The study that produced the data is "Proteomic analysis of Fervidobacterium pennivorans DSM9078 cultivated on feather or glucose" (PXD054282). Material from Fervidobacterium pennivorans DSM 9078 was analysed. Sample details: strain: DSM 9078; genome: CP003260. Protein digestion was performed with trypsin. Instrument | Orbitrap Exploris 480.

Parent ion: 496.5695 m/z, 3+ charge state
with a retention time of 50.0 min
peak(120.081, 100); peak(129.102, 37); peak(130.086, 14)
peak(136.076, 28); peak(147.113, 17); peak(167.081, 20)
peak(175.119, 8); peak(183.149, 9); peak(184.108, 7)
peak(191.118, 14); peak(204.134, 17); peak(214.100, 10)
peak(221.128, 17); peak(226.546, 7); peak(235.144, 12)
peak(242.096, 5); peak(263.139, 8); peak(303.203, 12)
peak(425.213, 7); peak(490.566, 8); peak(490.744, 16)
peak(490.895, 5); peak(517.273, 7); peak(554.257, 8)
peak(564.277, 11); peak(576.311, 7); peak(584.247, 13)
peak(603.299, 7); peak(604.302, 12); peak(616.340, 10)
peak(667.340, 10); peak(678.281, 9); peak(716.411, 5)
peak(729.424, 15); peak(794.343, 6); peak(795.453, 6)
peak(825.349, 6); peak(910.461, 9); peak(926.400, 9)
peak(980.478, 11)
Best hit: QMTFGFSRDDVGK
Probability: 0.90
Mods: none | Mass error: -0.5 ppm | Intensity explained: 49% | Backbone bonds with an ion: 5 of 12 | Source protein: Pyruvate, phosphate dikinase (Ferpe_0884, H9UBV4) | Residues: 778-790 | Protein's organism: Fervidobacterium pennivorans | Peptide ends: one end was not made by the enzyme
Annotation:
- imm F, 120.081
- y1-H2O, 129.102
- y1-NH3, 130.086
- y1, 147.113
- y2, 204.134
- b2-H2O, 242.096
- y3, 303.203
- p-H2O(3+), 490.566
- y9(2+), 490.744
- p-NH3(3+), 490.895
- y10(2+), 564.277
- b10-H2O(2+), 584.247
- y9, 980.478